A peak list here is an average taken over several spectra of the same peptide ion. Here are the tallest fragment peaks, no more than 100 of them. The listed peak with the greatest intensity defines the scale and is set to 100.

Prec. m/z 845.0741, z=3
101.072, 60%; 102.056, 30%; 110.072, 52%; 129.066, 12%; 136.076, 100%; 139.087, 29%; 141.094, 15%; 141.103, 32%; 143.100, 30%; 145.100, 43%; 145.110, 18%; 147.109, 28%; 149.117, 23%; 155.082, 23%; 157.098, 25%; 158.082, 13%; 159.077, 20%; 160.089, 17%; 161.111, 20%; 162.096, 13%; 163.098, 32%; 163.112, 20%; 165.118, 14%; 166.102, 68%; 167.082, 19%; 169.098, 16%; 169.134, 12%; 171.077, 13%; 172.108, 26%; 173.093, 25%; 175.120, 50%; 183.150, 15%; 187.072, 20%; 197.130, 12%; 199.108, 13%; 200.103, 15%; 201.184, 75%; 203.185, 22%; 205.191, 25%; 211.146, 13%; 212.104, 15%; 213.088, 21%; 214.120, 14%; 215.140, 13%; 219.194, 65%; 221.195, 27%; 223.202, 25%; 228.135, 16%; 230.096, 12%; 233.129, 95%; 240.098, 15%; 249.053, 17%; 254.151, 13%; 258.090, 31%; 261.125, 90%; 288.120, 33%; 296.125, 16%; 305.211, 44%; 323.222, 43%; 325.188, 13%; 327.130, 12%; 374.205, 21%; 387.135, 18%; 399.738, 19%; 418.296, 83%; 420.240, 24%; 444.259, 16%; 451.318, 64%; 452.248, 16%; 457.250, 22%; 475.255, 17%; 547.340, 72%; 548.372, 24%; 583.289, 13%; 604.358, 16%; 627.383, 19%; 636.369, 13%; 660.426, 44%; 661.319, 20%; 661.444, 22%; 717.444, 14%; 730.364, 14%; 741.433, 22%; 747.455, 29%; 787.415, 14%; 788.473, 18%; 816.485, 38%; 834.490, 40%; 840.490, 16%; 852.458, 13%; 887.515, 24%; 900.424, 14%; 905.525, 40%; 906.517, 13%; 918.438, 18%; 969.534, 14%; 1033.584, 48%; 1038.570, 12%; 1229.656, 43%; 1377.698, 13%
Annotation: imm(Y) at 136.08, y1 at 175.12, whole tag at 305.21, y10 at 1229.66, imm(E) at 102.06, y6 at 741.43, y5 at 627.38, b5 at 918.44, b1 at 452.25, y7 at 840.49, b5-H2O at 900.42, y8 at 969.53, b3 at 730.36, b2 at 583.29
Peptide: [iTRAQ8plex]-M[Oxidation]MFSTPC[Carbamidomethyl]EPYEVNPILER, probable, 85% / [iTRAQ8plex]-MM[Oxidation]FSTPC[Carbamidomethyl]EPYEVNPILER, unlikely, 5%
Localization is not certain.
Mods: an iTRAQ 8-plex tag on the N-terminus, oxidation on M1 and carbamidomethylation on C7
Formula: C104[13C]7H173N26[15N]O34S3
From protein: Citrate synthase (gltA, P0ABH7)
Protein positions: 201-218
Residues the ladder does not order: S4-T5, P6-E8, P9-Y10, P14-E17

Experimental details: Organism of origin: Escherichia coli. Method used for fragmentation: HCD.